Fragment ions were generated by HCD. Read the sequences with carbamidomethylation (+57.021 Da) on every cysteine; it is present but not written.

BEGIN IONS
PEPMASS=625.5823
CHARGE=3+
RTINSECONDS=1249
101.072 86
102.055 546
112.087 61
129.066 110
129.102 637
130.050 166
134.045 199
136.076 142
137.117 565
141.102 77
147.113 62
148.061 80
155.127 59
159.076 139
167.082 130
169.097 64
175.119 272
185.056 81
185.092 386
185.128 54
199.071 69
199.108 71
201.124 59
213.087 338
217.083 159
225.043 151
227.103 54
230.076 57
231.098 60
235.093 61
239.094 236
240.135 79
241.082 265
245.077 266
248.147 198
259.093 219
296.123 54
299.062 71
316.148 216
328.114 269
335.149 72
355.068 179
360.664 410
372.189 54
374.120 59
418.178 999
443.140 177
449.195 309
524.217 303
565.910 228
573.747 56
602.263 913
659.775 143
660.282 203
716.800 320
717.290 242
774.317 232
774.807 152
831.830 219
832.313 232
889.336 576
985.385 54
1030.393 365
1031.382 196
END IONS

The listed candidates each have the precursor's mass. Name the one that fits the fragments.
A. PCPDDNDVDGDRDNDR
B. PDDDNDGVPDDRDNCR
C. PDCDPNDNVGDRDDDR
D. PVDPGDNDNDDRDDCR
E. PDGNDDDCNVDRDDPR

B, peptide PDDDNDGVPDDRDNCR.

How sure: almost certain, 99%
Peak identities: y1+ at 175.119, y2+ at 335.149, y3+ at 449.195, y5++ at 360.664, y6++ at 418.178, y8++ at 524.217, y9++ at 573.747, y10++ at 602.263, y11++ at 659.775, y12++ at 716.800, y13++ at 774.317, y14++ at 831.830, y15++ at 889.336, b2+ at 213.087, b3+ at 328.114, b4+ at 443.140, y8-NH3+ at 1030.393, a2+ at 185.092, internal DN at 230.076, R-NH3 immonium at 112.087, y11++ isotope at 660.282